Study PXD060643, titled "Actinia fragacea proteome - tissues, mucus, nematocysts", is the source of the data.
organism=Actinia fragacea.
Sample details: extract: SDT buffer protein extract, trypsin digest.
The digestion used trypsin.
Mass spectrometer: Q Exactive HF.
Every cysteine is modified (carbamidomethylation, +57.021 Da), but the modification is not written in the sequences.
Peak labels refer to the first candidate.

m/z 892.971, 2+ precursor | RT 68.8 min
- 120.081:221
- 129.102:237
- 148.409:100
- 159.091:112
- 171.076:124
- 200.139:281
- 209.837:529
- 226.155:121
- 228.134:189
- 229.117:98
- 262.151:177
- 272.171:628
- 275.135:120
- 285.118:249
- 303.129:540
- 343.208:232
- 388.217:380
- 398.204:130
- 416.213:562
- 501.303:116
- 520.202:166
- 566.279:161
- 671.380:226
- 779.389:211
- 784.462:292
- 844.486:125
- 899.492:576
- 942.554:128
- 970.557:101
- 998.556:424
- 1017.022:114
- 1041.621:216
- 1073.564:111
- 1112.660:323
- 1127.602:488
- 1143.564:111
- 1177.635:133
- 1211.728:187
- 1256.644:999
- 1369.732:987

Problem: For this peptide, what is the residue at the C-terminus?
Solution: Residue: arginine (R).

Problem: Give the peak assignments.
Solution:
  272.171 y2
  343.208 y3
  671.380 y6
  784.462 y7
  899.492 y8
  998.556 y9
  1127.602 y10
  1256.644 y11
  1369.732 y12
  303.129 b3
  416.213 b4
  171.076 b2-H2O
  285.118 b3-H2O
  398.204 b4-H2O
  275.135 a3
  388.217 a4
  200.139 int NI-CO
  228.134 int NI
  229.117 int EV

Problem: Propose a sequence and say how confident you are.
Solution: STNIIEEVDLTNLAPR - confident

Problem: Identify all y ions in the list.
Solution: y2, y3, y6, y7, y8, y9, y10, y11 and y12.

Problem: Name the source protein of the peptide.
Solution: Coiled-coil domain-containing protein 12-like (LOC116302999, A0A6P8INB1, Actinia tenebrosa), residues 93 to 108.

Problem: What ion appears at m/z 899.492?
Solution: The signal at m/z 899.492 corresponds to y8, namely the last 8 residues (DLTNLAPR), charge 1+.